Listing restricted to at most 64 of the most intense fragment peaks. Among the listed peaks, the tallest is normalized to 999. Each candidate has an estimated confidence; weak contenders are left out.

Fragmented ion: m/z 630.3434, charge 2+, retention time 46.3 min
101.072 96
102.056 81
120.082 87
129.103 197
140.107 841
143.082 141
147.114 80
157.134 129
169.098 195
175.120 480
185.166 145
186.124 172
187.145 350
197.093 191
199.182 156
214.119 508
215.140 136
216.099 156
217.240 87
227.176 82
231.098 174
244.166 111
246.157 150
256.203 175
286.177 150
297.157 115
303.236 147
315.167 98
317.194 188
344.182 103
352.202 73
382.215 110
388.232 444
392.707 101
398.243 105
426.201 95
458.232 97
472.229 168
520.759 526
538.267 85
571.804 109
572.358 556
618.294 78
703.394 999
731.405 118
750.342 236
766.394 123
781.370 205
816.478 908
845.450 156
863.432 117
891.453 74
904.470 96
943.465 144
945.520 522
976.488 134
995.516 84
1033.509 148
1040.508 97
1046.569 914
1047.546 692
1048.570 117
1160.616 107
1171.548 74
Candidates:
1) VNTELMK(prop)AAAR | highly likely
PTMs: propionylation on K7
Molecular formula: C53H94N16O17S
Monoisotopic mass: 1258.6704 Da
Intensity explained: 52%
Bond coverage: 10 of 10
Source protein: Tripeptidyl-peptidase 1 (TPP1, O14773)
Position in protein: 340-350
Taxon: Homo sapiens
Precursor neutral mass: 1258.672 Da
Residues the ladder does not order: none
Labelled peaks:
y1 175.120
y2 246.157
y3 317.194
y4 388.232
y5 572.358
y6 703.394
y6²⁺ 352.202
y7 816.478
y8 945.520
y9 1046.569
y10 1160.616
b2 214.119
b3 315.167
y10-H2O²⁺ 571.804
b2-NH3 197.093
b3-H2O 297.157
b4-H2O 426.201
a2 186.124
int(AA) 143.082
int(NT) 216.099
int(TE) 231.098
int(TEL) 344.182
int(K(prop)AAA) 398.243
E immonium 102.056

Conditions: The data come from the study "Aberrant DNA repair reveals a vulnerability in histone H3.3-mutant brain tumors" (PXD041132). Material from Homo sapiens was analysed. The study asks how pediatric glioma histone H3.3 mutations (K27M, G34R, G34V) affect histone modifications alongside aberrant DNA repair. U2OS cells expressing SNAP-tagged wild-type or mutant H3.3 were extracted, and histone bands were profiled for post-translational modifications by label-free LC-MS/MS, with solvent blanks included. Experimental condition: strain: U2OS; material: cells (histone gel bands from total extract). The peptides come from proteins digested with trypsin. The instrument in this experiment was Q Exactive HF; ions were fragmented by HCD.